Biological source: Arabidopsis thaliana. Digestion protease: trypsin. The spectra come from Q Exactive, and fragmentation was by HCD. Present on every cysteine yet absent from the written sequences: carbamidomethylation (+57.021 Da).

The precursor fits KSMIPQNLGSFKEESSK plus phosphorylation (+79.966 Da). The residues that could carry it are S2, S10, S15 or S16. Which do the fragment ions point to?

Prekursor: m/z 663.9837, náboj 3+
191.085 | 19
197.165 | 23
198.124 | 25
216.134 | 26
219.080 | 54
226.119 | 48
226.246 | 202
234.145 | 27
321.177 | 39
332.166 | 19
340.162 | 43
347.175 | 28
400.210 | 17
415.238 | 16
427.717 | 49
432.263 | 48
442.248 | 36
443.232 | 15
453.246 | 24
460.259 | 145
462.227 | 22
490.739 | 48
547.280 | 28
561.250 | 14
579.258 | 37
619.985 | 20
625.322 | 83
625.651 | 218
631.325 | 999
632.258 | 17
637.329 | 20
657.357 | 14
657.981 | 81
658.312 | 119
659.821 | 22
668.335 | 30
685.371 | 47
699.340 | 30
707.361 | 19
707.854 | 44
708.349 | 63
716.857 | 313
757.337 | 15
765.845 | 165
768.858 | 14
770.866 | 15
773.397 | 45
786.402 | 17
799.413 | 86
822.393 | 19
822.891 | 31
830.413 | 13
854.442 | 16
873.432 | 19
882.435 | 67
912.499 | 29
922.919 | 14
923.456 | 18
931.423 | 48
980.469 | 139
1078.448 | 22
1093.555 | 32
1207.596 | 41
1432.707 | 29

The position is S10, as in KSMIPQNLGS[Phospho]FKEESSK. The ion evidence from y3 at 321.177, y7++ at 427.717 and y5 at 579.258 matches a modified S10 and not a modification on S15. With the modification on S10 there is a fit to y3 at 321.177, y7++ at 427.717 and y5 at 579.258; with it on S16 there is not. When tested against b4 at 460.259, y13++ at 765.845 and b7 at 799.413, the placement at S10 holds and the placement at S2 does not.

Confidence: 0.99
Fragment annotation: 191.085 -> int SM-CO; 198.124 -> b2-H2O; 216.134 -> b2; 219.080 -> int SM; 226.119 -> int PQ; 234.145 -> y2; 321.177 -> y3; 332.166 -> int SMI; 340.162 -> int PQN; 347.175 -> b3; 400.210 -> b7++; 427.717 -> y7++; 432.263 -> a4; 442.248 -> b4-H2O; 443.232 -> b4-NH3; 453.246 -> int IPQN; 460.259 -> b4; 462.227 -> y8-H3PO4++; 490.739 -> y9-H3PO4++; 547.280 -> y10-H3PO4++; 561.250 -> y5-H2O; 579.258 -> y5; 631.325 -> parent-H3PO4+++; 657.357 -> b12-H3PO4++; 657.981 -> parent-H2O+++; 658.312 -> parent-NH3+++; 685.371 -> b6; 707.361 -> y6; 716.857 -> y13-H3PO4++; 757.337 -> y13-NH3++; 765.845 -> y13++; 770.866 -> b13++; 773.397 -> y14-H3PO4++; 786.402 -> b14-H3PO4++; 799.413 -> b7; 822.393 -> y14++; 822.891 -> y14++ M+1; 873.432 -> b16-H3PO4++; 882.435 -> y16-H3PO4++; 912.499 -> b8; 922.919 -> y16-NH3++; 923.456 -> y8-H3PO4; 931.423 -> y16++; 980.469 -> y9-H3PO4; 1078.448 -> y9; 1093.555 -> y10-H3PO4; 1207.596 -> y11-H3PO4; 1432.707 -> y13-H3PO4